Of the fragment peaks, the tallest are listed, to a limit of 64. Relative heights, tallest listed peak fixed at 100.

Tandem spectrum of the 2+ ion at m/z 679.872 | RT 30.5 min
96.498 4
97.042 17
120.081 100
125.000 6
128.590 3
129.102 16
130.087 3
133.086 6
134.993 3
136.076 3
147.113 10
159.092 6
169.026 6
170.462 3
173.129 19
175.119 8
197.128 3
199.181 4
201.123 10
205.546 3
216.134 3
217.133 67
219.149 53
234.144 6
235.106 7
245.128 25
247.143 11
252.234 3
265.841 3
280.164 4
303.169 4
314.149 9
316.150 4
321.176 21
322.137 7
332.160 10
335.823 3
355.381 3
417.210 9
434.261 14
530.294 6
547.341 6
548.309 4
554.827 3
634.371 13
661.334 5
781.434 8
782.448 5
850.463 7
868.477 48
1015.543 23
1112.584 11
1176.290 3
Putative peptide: FVPFSFSLLSSK, probability 99%
Mods: none
Calculated monoisotopic mass: 1357.7282 Da
Backbone bonds with an ion: 10 of 11
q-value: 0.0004
Protein match: V-type proton ATPase 116 kDa subunit a 2 (ATP6V0A2, Q9Y487)
Taxon: Homo sapiens
Residues the ladder does not order: F1-V2
Fragment annotation: 147.113 is y(1)+, 234.144 is y(2)+, 321.176 is y(3)+, 434.261 is y(4)+, 547.341 is y(5)+, 634.371 is y(6)+, 781.434 is y(7)+, 868.477 is y(8)+, 1015.543 is y(9)+, 1112.584 is y(10)+, 247.143 is b(2)+, 129.102 is y(1)-H2O+, 130.087 is y(1)-NH3+, 216.134 is y(2)-H2O+, 303.169 is y(3)-H2O+, 850.463 is y(8)-H2O+, 219.149 is a(2)+, 173.129 is internal SL-CO, 197.128 is internal VP, 201.123 is internal SL, 217.133 is internal PF-CO, 235.106 is internal FS, 245.128 is internal PF, 314.149 is internal PFS-H2O, 322.137 is internal SFS, 332.160 is internal PFS, 120.081 is imm F

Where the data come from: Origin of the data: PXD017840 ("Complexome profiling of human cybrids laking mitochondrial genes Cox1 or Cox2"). The sample material stems from Homo sapiens. Recorded for this sample: run type: fraction series; strain: 143B osteosarcoma-derived cybrid; genotype: lacking mitochondrial MT-CO1 (Cox1); extract: blue-native gel slice, in-gel tryptic digest; fraction: 31. Protease for the digest: trypsin. The instrument was Q Exactive, and the fragmentation method was HCD.